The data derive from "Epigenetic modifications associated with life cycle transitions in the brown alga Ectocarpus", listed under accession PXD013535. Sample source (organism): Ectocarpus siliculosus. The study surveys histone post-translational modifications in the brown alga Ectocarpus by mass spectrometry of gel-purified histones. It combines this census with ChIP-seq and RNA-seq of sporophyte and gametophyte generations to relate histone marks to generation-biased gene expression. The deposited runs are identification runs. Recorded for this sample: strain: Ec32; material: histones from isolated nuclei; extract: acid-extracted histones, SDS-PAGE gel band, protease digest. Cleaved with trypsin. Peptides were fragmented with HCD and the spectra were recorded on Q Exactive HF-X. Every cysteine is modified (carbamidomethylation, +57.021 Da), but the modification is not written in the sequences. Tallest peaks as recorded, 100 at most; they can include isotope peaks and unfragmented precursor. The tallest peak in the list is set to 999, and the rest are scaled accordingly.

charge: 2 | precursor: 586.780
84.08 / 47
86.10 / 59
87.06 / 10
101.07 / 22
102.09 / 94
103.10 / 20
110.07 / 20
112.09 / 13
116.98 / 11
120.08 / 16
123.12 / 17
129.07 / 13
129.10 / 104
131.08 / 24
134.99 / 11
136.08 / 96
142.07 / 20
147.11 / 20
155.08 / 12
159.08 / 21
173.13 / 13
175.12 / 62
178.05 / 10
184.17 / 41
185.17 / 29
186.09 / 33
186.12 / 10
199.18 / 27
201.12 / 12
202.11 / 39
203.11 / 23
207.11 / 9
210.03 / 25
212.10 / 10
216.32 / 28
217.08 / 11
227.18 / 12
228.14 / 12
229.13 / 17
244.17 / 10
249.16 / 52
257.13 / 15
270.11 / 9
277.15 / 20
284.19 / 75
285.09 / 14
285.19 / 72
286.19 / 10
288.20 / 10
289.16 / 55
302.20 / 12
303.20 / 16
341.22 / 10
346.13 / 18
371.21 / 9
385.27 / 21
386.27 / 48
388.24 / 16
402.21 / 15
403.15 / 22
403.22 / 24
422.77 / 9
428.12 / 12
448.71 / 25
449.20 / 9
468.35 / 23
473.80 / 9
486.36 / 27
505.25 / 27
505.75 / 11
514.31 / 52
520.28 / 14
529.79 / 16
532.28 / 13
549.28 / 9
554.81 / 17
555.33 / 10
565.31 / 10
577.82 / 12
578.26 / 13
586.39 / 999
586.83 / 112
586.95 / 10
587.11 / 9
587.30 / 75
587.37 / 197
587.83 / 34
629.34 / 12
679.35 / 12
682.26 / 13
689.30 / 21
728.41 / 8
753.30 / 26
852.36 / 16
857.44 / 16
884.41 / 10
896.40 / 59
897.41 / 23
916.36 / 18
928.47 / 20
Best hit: YLGCFKDNR 0.99
Modifications: only the fixed ones; Calculated mass: 1171.5444 Da; Share of listed intensity explained: 17%; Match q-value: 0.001; Organism: Ectocarpus siliculosus; Order taken from the database: G3-C4, K6-D7
Fragment assignments: {"84.08": "imm(K-17)", "86.10": "imm(L/I)", "87.06": "imm(N)", "112.09": "imm(R-17)", "120.08": "imm(F)", "136.08": "imm(Y)", "175.12": "y1", "249.16": "a2", "277.15": "b2", "289.16": "y2", "448.71": "y7^2", "505.25": "y8^2", "505.75": "y8^2+i", "532.28": "y4", "578.26": "prec-17^2", "679.35": "y5", "884.41": "b7", "896.40": "y7", "897.41": "y7+i"}